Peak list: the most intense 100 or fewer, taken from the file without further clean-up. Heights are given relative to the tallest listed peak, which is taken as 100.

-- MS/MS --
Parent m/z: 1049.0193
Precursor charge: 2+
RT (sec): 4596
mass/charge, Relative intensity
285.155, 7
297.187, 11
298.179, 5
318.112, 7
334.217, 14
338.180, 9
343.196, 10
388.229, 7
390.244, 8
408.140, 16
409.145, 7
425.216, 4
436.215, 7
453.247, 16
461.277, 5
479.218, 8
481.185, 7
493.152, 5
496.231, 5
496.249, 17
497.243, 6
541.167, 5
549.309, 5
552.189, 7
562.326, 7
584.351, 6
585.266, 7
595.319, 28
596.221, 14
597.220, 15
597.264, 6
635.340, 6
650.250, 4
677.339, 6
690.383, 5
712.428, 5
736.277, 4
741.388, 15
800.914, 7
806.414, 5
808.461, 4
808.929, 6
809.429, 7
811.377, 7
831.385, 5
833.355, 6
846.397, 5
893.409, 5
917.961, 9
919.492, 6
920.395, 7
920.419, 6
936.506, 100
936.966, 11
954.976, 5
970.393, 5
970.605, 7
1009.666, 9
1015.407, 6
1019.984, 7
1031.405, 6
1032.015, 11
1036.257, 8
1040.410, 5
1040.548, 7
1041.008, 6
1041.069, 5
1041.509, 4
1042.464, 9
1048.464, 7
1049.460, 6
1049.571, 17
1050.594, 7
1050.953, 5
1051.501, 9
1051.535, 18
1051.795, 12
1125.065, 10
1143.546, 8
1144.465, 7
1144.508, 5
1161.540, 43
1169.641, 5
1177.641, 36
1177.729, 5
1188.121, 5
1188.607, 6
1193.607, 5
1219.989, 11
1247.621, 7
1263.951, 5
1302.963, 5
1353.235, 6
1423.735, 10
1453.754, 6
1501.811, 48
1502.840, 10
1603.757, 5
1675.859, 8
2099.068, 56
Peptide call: STYEDPNIQIPMIVASYR - near certain
Modified residues: none; Chemical formula: C93H145N23O30S; Theoretical neutral mass: 2096.0248 Da; Precursor mass error: -0.4 ppm; Matched intensity: 39%; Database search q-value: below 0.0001; Protein: Predicted Zn-dependent peptidase (SAMN05444388_101390, A0A1M6R2U3); Species: Flavobacterium johnsoniae; Neutral mass: 2096.024 Da
Assignments: 338.180 y2, 425.216 y3, 496.249 y4, 595.319 y5, 936.506 y8, 1177.641 y10, 1501.811 y13, 808.929 y14^2, 954.976 y16^2, 481.185 b4, 596.221 b5, 920.395 b8, 1161.540 b10, 479.218 y4-NH3, 690.383 y6-H2O, 1143.546 b10-H2O, 1144.508 b10-NH3, 408.140 internal YED, 453.247 internal PNIQ, 409.145 internal YED+i, 809.429 y14^2+i

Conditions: Sample: Flavobacterium johnsoniae. Sample details: medium: CYE medium. Enzyme used for proteolysis: trypsin. The mass spectrometer used for acquisition was timsTOF Pro.